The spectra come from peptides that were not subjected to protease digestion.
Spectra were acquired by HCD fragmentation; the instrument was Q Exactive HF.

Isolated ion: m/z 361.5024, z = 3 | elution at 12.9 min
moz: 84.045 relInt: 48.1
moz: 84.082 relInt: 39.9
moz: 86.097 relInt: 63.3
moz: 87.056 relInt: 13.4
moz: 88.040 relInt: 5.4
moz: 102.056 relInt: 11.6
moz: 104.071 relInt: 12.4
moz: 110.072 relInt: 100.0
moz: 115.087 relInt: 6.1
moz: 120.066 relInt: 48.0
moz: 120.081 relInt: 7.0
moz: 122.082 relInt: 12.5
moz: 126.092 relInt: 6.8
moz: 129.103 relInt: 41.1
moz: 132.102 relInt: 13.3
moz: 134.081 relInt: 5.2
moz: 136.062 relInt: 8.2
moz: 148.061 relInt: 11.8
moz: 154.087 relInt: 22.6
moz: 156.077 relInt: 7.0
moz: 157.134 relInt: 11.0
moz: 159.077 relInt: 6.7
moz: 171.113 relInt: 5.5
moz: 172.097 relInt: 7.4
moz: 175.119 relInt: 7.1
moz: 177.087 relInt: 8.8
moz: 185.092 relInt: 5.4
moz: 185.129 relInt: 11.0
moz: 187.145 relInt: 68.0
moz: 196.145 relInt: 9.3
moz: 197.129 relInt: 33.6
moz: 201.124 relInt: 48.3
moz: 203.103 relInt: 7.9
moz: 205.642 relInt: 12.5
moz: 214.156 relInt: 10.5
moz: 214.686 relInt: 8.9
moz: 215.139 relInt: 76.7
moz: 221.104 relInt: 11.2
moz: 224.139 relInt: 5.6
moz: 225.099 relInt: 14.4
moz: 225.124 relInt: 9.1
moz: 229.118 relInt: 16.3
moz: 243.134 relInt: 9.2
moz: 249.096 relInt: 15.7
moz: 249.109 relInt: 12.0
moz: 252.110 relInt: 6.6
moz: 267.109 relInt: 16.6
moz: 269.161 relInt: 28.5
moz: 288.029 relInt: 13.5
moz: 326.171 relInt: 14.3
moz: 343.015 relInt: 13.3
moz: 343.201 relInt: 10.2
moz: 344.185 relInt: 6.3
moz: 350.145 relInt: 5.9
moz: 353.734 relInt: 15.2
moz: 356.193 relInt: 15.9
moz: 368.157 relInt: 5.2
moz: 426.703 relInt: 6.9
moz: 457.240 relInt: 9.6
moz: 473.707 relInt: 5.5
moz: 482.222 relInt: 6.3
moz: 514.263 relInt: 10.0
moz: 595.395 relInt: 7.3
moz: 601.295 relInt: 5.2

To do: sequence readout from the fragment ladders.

The 3+ precursor ion, m/z 361.5024, has neutral mass 1081.485 Da.

y fragments, read from the C-terminus, starting with one water and one proton (19.018):
y1 132.102: +113.084 = L/I
y2 269.161: +137.059 = H
y3 356.193: +87.032 = S
y4 457.240: +101.047 = T
y5 514.263: +57.023 = G
y6 601.295: +87.032 = S
Step from the last y ion to MH+: 481.20 = a gap (residues unknown)

Sequence with mass gaps: (481.20 Da)SGTSHL. L = Leu or Ile.

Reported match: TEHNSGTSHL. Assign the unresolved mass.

481.20 = TEHN (calculated 481.192)
Peptide mass: 1081.479 Da (calculated).

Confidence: 0.99
Peak identities:
132.102	y1
269.161	y2
356.193	y3
457.240	y4
514.263	y5
601.295	y6
426.703	y8^2
368.157	b3
482.222	y9-H2O^2
350.145	b3-H2O
203.103	a2
84.045	Imm-E-H2O
86.097	Imm-L/I
87.056	Imm-N
102.056	Imm-E
110.072	Imm-H